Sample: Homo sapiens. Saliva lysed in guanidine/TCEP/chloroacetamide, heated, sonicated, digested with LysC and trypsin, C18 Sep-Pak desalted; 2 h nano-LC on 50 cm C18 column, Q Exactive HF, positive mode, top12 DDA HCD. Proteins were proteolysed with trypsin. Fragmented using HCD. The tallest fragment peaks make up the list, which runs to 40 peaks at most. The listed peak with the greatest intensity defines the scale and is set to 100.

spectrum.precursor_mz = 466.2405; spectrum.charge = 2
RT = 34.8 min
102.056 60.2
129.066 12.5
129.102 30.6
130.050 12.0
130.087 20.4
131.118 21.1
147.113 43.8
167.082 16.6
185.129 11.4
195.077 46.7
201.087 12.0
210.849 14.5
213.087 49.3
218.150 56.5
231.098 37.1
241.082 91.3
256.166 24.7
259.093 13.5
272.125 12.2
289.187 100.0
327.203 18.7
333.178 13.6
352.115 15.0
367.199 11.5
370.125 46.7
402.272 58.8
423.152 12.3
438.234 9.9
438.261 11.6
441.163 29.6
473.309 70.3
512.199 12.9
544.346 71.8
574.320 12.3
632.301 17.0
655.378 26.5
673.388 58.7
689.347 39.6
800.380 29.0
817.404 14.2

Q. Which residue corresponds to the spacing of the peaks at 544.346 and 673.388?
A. The distance between the peaks is 129.042, which fits the residue mass of glutamate (E), 129.043.

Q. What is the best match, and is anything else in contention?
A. EEEAALAAK
Match probability: 0.99

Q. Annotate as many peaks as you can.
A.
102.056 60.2 a1
129.066 12.5 unassigned
129.102 30.6 y1-H2O
130.050 12.0 unassigned
130.087 20.4 y1-NH3
131.118 21.1 unassigned
147.113 43.8 y1
167.082 16.6 unassigned
185.129 11.4 internal AL
195.077 46.7 unassigned
201.087 12.0 internal EA
210.849 14.5 unassigned
213.087 49.3 unassigned
218.150 56.5 y2
231.098 37.1 a2
241.082 91.3 b2-H2O
256.166 24.7 internal AAL
259.093 13.5 b2
272.125 12.2 internal EAA
289.187 100.0 y3
327.203 18.7 internal AALA
333.178 13.6 unassigned
352.115 15.0 unassigned
367.199 11.5 unassigned
370.125 46.7 b3-H2O
402.272 58.8 y4
423.152 12.3 unassigned
438.234 9.9 unassigned
438.261 11.6 unassigned
441.163 29.6 b4-H2O
473.309 70.3 y5
512.199 12.9 b5-H2O
544.346 71.8 y6
574.320 12.3 unassigned
632.301 17.0 unassigned
655.378 26.5 y7-H2O
673.388 58.7 y7
689.347 39.6 unassigned
800.380 29.0 unassigned
817.404 14.2 unassigned

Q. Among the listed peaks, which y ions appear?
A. y1, y2, y3, y4, y5, y6 and y7.

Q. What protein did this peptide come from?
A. Periplakin (PPL, O60437), residues 837 to 845.

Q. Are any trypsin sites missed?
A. None.

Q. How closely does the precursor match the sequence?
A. Taking 466.2402 as the calculated m/z, the error equals +0.7 ppm.